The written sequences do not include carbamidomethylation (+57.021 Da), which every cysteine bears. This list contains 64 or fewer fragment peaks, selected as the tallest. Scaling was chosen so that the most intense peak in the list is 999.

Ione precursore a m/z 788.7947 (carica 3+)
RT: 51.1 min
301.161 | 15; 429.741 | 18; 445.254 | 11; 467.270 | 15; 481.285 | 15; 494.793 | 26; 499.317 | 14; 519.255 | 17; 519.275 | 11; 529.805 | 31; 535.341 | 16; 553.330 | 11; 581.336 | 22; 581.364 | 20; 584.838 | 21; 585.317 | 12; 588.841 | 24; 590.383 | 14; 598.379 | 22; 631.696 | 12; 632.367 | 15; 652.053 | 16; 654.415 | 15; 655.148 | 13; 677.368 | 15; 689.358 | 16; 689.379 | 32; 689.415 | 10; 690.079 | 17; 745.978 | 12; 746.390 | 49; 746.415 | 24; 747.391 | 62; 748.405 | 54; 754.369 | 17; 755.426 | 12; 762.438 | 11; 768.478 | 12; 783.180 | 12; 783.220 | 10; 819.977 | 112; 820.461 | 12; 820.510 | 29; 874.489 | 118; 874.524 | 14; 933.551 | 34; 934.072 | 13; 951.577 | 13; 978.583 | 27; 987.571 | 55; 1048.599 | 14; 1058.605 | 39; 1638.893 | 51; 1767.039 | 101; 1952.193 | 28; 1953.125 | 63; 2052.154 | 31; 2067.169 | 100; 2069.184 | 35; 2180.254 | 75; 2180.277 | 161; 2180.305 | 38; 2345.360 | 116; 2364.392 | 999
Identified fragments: b5-18 481.29, y4 519.26, y10^2 529.81, b6-17 581.34, y11-18^2 584.84, y11-17^2 585.32, y6 689.36, b13^2 689.42, y7 746.39, y14-18^2 762.44, y15^2 819.98, y8 874.49, y17^2 933.55, y9 987.57, b10-17 1048.60, y10 1058.61, y16 1767.04, y18 1953.13, y19 2067.17, y20 2180.25, parent 2364.39
Suggested sequence: AILNSVKPELLQALKGGLTNER
Est. probability: 99%
Competing matches: none found
Modified residues: none
Elemental formula: C104H182N30O32
Monoisotopic mass: 2363.3536 Da
Precursor error: +3.6 ppm
Bond coverage: 12 of 21
Protein: ATP synthase subunit alpha, mitochondrial (ATPA, P92549)
Location: 470-491
Organism: Arabidopsis thaliana
Order not fixed by the main ion series: A1-I2, P8-Q12, G17-L18, T19-R22

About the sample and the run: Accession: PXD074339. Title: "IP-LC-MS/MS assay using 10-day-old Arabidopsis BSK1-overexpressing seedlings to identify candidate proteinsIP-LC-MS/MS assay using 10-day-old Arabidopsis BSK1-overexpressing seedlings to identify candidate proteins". The material is from Arabidopsis thaliana. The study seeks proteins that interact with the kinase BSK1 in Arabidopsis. Sample conditions: material: seedlings; time: 10 days; extract: anti-GFP immunoprecipitation. Protein digestion was performed with trypsin. Fragmentation was carried out by CID, with timsTOF Pro as the instrument.